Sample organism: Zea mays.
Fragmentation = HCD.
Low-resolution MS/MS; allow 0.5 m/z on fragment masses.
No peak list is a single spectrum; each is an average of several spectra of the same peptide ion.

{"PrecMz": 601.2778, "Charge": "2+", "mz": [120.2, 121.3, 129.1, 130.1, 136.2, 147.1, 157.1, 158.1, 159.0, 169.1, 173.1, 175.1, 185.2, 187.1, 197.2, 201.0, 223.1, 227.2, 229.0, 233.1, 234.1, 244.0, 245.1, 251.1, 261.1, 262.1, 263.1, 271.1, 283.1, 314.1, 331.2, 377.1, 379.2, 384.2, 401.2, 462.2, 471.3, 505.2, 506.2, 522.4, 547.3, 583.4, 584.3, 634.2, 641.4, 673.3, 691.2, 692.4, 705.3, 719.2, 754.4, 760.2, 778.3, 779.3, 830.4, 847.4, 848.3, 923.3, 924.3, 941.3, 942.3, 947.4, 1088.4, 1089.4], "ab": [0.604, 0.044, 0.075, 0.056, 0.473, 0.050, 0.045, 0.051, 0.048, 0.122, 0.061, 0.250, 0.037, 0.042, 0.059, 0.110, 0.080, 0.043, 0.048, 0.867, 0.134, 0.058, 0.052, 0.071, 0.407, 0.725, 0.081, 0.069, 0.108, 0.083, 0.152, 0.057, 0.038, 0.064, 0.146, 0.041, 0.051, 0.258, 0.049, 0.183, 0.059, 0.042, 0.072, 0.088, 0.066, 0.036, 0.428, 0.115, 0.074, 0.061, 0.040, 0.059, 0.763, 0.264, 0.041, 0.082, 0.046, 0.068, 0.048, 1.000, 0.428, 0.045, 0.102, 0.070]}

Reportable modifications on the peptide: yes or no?
The answer is no.

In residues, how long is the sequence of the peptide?
A total of 11 residues.

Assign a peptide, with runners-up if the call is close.
LFYSGEGADSR [confident, 99%]

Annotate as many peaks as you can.
ion	m/z
imm F	120.2
imm Y	136.2
y1-H2O	157.1
y1-NH3	158.1
y1	175.1
a2	233.1
b2	261.1
y2	262.1
y3	377.1
y9²⁺	471.3
y5	505.2
y5 isotope	506.2
y6	634.2
y7-H2O	673.3
y7	691.2
y7 isotope	692.4
b7	754.4
y8-H2O	760.2
y8	778.3
y8 isotope	779.3
y9	941.3
y9 isotope	942.3
y10	1088.4
y10 isotope	1089.4

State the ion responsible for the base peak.
The annotation at m/z 941.3 is y9, which stands for the last 9 residues (YSGEGADSR), charge 1+.

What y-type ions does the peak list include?
y1, y2, y3, y5, y6, y7, y8, y9 and y10.